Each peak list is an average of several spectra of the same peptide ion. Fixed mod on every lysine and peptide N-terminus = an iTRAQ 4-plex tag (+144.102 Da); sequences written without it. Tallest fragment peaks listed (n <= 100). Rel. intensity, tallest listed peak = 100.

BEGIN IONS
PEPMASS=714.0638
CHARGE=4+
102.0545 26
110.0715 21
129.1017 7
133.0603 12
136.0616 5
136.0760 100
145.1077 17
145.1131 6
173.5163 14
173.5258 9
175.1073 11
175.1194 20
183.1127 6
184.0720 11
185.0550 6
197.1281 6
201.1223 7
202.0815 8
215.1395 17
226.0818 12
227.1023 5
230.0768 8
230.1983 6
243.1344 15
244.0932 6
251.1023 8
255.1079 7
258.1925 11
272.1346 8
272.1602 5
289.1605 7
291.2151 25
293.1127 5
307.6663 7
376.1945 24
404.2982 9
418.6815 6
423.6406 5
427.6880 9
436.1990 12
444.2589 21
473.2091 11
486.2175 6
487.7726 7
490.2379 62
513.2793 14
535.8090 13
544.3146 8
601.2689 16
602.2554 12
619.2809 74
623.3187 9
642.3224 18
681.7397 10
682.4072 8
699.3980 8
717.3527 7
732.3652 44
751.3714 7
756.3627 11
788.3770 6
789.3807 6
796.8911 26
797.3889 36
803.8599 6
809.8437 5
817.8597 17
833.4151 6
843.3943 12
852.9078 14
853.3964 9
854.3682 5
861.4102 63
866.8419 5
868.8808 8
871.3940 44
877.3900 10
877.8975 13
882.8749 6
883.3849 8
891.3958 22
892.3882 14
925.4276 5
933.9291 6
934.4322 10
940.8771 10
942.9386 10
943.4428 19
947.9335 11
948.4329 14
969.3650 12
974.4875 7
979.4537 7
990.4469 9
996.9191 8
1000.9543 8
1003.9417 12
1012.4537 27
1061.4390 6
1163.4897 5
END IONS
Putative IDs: {"IGES(ph)ENDYEGEREFLELENSNR": "99%"}
Mods: phosphorylation on S4; Formula: C113[13C]3H178N32[15N]O49P; Monoisotopic mass: 2852.2260 Da; Intensity explained: 70%; Bond coverage: 13 of 21; Residues whose order the peaks leave open: G2-E3, S4-D7, Y8-E9, G10-E13
Peak annotations:
102.0545	imm. E
136.0760	imm. Y
145.1077	intact tag
175.1194	y1+
184.0720	int. NS-H2O
202.0815	int. NS
215.1395	int. LE-CO
226.0818	int. EN-H2O
230.0768	int. ND
230.1983	a1+
243.1344	int. LE
244.0932	int. EN
258.1925	b1+
272.1346	y2-NH3+
289.1605	y2+
293.1127	int. YE
376.1945	y3+
444.2589	b3+
473.2091	y4-NH3+
486.2175	int. ELEN
490.2379	y4+
513.2793	b4-H3PO4+
601.2689	y5-H2O+
602.2554	y5-NH3+
619.2809	y5+
642.3224	b5-H3PO4+
732.3652	y6+
756.3627	b6-H3PO4+
788.3770	y13-NH3++
796.8911	y13++
797.3889	y13++ iso1
817.8597	b13-H3PO4++
843.3943	y7-H2O+
852.9078	y14-NH3++
853.3964	y14-NH3++ iso1
861.4102	y7+
866.8419	b13++
871.3940	b7-H3PO4+
891.3958	b14-H3PO4++
933.9291	y15-H2O++
934.4322	y15-NH3++
942.9386	y15++
943.4428	y15++ iso1
947.9335	b15-H3PO4++
948.4329	b15-H3PO4++ iso1
969.3650	b7+
974.4875	y8+
996.9191	b15++
1012.4537	b16-H3PO4++
1061.4390	b16++
1163.4897	b9-H3PO4+

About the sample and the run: The sample originates from Plasmodium falciparum. Fragmentation by HCD.